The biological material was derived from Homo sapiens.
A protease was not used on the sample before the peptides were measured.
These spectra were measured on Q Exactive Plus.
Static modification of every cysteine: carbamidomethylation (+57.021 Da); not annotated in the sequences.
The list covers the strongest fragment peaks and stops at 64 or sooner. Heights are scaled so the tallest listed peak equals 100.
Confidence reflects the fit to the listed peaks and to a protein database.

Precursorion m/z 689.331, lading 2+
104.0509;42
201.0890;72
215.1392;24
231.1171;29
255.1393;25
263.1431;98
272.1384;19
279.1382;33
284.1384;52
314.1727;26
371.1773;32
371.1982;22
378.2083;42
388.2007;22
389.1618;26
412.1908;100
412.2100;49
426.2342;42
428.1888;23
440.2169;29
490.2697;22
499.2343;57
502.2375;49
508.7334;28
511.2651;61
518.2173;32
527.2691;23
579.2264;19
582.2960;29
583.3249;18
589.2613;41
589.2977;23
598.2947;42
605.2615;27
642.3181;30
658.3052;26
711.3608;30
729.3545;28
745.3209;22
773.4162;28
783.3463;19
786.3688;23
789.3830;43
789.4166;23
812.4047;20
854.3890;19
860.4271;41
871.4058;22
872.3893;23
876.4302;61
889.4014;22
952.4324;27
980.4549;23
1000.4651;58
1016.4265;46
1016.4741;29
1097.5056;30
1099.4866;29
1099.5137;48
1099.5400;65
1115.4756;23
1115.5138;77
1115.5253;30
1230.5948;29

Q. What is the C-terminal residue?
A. It is leucine or isoleucine (L/I).

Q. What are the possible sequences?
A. AEIGMSPWQVM(ox)L (0.98)

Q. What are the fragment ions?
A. Imm-M = 104.0509, b2 = 201.0890, y2-CH4SO = 215.1392, y2 = 279.1382, b3 = 314.1727, b4 = 371.1982, y3 = 378.2083, internal-SPWQ = 499.2343, b5 = 502.2375, internal-PWQV = 511.2651, b6 = 589.2613, internal-PWQVM(ox) = 658.3052, y6 = 789.3830, b8-H2O = 854.3890, b8 = 872.3893, y7 = 876.4302, b9 = 1000.4651, b10 = 1099.5137

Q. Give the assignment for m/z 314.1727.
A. The peak at m/z 314.1727 belongs to b3, i.e. the first 3 residues (AEI), charge 1+.